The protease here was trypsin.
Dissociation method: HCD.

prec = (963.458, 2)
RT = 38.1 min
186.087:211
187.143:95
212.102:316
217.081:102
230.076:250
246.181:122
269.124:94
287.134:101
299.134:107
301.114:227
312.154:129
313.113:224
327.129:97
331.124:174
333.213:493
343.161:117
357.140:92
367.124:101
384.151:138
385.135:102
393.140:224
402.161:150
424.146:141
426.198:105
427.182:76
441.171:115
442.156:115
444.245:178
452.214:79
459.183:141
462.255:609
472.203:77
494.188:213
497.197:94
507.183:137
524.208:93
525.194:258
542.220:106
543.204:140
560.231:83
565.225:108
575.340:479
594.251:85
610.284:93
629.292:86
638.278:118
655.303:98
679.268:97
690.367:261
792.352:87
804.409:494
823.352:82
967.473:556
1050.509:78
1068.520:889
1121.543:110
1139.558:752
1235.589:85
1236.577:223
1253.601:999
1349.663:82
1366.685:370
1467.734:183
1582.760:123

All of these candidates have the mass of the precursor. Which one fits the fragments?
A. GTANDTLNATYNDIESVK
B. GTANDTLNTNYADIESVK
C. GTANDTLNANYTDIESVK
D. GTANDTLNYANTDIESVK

Candidate A. Match counts for b and y ions: 15 for A, 12 for B, 13 for C and 12 for D.

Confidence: 99%
Fragment annotation:
- internal AN, 186.087
- b(3)-H2O, 212.102
- internal DT, 217.081
- internal ND, 230.076
- y(2), 246.181
- internal TAN-H2O, 269.124
- internal TAN, 287.134
- internal AND, 301.114
- internal NDT-H2O, 313.113
- b(4)-NH3, 327.129
- internal NDT, 331.124
- y(3), 333.213
- internal NDI, 343.161
- internal YND, 393.140
- internal TAND, 402.161
- b(5)-H2O, 441.171
- b(5)-NH3, 442.156
- y(4)-H2O, 444.245
- b(5), 459.183
- y(4), 462.255
- internal NDIE, 472.203
- internal TYND, 494.188
- b(6)-H2O, 542.220
- b(6)-NH3, 543.204
- b(6), 560.231
- y(5), 575.340
- b(7)-H2O, 655.303
- y(6), 690.367
- y(7), 804.409
- y(8), 967.473
- y(9)-H2O, 1050.509
- y(9), 1068.520
- y(10)-H2O, 1121.543
- y(10), 1139.558
- y(11)-H2O, 1235.589
- y(11)-NH3, 1236.577
- y(11), 1253.601
- y(12)-NH3, 1349.663
- y(12), 1366.685
- y(13), 1467.734
- y(14), 1582.760